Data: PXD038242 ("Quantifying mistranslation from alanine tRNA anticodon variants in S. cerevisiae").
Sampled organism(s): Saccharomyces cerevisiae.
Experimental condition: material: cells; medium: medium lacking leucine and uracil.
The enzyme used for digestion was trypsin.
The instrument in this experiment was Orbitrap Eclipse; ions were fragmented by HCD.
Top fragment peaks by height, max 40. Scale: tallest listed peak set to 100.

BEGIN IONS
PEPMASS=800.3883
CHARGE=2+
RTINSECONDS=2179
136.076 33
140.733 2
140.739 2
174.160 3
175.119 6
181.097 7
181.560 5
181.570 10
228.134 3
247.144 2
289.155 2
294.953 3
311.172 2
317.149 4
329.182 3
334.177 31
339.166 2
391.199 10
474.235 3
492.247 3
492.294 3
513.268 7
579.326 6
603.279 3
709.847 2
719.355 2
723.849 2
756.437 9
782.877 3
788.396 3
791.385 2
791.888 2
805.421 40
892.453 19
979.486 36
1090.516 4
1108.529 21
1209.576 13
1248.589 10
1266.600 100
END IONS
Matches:
#1 YK[+42.0106]GTESSPESK[+42.0106]FR, probability 0.90
Molecular formula: C70H106N18O25
Theoretical neutral mass: 1598.7577 Da
Backbone bonds with an ion: 9 of 12
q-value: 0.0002
Species: Saccharomyces cerevisiae
Observed mass: 1598.762 Da
Order taken from the database: Y1-K2, P8-E9, K11-F12
Ions assigned: 175.119: y1, 492.294: y3, 579.326: y4, 805.421: y6, 892.453: y7, 979.486: y8, 1108.529: y9, 1209.576: y10, 1266.600: y11, 334.177: b2, 391.199: b3, 492.247: b4, 788.396: y6-NH3, 1090.516: y9-H2O, 1248.589: y11-H2O, 709.847: y12-H2O^2+, 317.149: b2-NH3, 474.235: b4-H2O, 603.279: b5-H2O, 791.385: precursor-H2O^2+, 228.134: int(K[+42.0106]G), 311.172: int(K[+42.0106]GT-H2O), 329.182: int(K[+42.0106]GT), 136.076: immonium Y, 791.888: precursor-H2O^2+ M+1